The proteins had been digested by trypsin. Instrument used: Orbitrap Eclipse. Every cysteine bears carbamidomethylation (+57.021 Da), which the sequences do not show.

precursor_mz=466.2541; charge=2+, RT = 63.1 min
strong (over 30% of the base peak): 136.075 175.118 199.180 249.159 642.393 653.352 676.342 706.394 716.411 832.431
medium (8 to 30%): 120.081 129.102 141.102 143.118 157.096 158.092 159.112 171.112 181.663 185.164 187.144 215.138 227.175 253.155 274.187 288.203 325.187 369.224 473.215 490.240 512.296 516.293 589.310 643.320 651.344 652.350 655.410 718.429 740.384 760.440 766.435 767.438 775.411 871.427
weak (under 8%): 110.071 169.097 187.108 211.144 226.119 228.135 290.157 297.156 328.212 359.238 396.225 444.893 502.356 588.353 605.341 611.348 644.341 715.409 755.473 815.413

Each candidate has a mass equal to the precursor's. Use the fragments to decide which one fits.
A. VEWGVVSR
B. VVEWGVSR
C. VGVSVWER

C, namely VGVSVWER.

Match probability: 99%
Peak identities:
ion	m/z
a2	129.102
b2	157.096
y1-NH3	158.092
y1	175.118
b4-H2O	325.187
y3-NH3	473.215
y3	490.240
y4	589.310
y5	676.342
y6	775.411
y7	832.431